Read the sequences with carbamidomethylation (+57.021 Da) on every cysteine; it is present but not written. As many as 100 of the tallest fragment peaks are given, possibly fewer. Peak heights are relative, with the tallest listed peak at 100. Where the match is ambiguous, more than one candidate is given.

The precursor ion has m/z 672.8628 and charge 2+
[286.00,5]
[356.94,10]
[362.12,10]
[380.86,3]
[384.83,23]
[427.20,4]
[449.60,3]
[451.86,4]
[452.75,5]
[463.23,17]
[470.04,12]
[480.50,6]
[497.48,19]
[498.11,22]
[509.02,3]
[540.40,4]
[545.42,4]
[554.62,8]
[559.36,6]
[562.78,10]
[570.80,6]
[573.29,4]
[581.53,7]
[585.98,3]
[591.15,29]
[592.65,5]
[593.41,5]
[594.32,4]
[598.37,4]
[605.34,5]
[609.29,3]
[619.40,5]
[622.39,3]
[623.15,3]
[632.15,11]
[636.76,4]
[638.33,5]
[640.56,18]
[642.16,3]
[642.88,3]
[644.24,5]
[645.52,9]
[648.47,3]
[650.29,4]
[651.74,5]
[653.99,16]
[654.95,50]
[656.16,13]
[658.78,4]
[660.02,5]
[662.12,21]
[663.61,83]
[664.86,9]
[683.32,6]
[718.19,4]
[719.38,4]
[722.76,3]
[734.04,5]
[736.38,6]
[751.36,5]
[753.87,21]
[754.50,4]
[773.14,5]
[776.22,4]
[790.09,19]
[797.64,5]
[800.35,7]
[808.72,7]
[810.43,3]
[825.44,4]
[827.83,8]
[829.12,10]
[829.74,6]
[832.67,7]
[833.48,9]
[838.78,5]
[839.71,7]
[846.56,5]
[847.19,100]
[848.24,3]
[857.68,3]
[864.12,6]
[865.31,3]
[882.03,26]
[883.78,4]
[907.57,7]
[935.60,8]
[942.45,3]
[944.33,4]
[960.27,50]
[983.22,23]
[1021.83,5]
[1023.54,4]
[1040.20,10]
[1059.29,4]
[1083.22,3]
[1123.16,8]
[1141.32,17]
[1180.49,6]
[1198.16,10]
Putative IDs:
* GLDVIGQAQTGTGK (confidence 99%)
Elemental formula: C56H97N17O21
Intensity explained: 50%
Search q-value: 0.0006
From protein: DEAD-box ATP-dependent RNA helicase CshA (cshA, A0A2T5IF61)
Species: Trichococcus patagoniensis
Measured neutral mass: 1343.711 Da
Assignments: 286.00 -> b3; 356.94 -> a4; 362.12 -> y4; 384.83 -> b4; 463.23 -> y5; 470.04 -> a5; 498.11 -> b5; 591.15 -> y6; 662.12 -> y7; 663.61 -> parent-H2O 2+; 773.14 -> y8-NH3; 790.09 -> y8; 829.12 -> y9-H2O; 847.19 -> y9; 848.24 -> y9 isotope; 882.03 -> b9; 960.27 -> y10; 983.22 -> b10; 1040.20 -> b11; 1059.29 -> y11; 1141.32 -> b12; 1198.16 -> b13

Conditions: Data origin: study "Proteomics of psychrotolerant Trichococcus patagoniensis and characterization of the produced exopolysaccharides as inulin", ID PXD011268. The sample was prepared from Trichococcus patagoniensis. The study examines cold adaptation in the psychrotolerant bacterium Trichococcus patagoniensis, which grows best at 30 °C but can grow below 0 °C and produces exopolysaccharide in the cold. Proteomes of cells grown at 0 °C and 30 °C were compared in quadruplicate cultures. Each sample was split into 4 gel slices, and the exopolysaccharide was characterised. Experimental condition: strain: DSM 18806T; material: cells; treatment: growth at 0 °C; extract: French press lysate, in-gel tryptic digest; fraction: gel slice c. The digestion used trypsin. Precursors were fragmented using CID; instrument: LTQ Orbitrap. The fragment scans are low resolution (about ±0.5 m/z).